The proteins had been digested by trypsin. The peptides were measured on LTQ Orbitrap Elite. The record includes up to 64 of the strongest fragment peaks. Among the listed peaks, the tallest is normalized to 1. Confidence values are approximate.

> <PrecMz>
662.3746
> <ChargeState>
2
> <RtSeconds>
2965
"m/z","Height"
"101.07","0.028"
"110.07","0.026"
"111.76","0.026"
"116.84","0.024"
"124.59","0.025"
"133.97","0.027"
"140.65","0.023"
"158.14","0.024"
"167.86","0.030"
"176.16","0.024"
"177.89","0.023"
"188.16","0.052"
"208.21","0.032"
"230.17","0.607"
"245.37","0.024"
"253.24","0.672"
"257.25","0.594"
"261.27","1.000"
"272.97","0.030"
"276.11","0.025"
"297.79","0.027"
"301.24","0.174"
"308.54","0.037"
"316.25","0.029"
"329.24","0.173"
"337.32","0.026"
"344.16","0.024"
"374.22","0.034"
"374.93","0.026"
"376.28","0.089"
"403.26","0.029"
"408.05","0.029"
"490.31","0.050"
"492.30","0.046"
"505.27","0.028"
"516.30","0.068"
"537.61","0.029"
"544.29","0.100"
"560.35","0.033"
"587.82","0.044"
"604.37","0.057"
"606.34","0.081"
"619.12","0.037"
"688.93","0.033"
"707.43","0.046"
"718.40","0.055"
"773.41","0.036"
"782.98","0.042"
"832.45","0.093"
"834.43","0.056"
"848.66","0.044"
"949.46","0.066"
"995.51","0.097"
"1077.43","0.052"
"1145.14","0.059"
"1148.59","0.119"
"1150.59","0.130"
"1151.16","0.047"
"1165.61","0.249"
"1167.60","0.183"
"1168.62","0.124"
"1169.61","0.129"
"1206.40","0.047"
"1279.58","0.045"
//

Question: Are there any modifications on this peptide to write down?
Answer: Yes: a TMT 6/10/11-plex tag on the N-terminus and a TMT 6/10/11-plex tag on K7.

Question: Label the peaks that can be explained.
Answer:
- 376.28: y1
- 490.31: y2
- 604.37: y3
- 718.40: y4
- 832.45: y5
- 995.51: y6
- 329.24: b1
- 492.30: b2
- 606.34: b3
- 834.43: b5
- 301.24: a1
- 230.17: intact tag

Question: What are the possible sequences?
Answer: (tmt)-VYNNNNK(tmt)
Conf.: 0.99

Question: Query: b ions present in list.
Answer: b1, b2, b3 and b5.

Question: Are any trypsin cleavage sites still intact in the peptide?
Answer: None were missed.

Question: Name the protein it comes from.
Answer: Uncharacterized protein (MGAL_10B060904, A0A8B6ECQ5), residues 999 to 1005.